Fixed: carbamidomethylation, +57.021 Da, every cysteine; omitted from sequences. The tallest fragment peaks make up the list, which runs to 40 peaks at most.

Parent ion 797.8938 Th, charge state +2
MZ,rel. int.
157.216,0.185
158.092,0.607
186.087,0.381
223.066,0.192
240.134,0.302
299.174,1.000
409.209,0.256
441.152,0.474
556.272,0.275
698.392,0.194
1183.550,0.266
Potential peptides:
1) NAIIYATYEFFDK | 90%
Chemical formula: C77H107N15O22
Calculated mass: 1593.7715 Da
Explained intensity: 67%
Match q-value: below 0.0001
Protein: Asparagine--tRNA ligase (asnS, Q97PR0)
Protein's organism: Streptococcus pneumoniae
Precursor neutral mass: 1593.773 Da
Peak identities:
158.092: a_2+
186.087: b_2+
299.174: b_3+
409.209: y_3+
556.272: y_4+
1183.550: y_9+

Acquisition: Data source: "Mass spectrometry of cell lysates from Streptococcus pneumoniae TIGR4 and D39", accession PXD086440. Organisms in this study: Streptococcus pneumoniae TIGR4 and Streptococcus pneumoniae D39. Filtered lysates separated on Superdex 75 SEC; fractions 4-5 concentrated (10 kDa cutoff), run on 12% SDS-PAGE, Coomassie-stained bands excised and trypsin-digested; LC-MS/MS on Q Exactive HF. Conditions of this sample: strain: TIGR4; genotype: wild type; material: cell lysate; extract: size-exclusion fractions 4-5, >10 kDa, SDS-PAGE band. The peptides come from proteins digested with trypsin. Spectra from Q Exactive HF.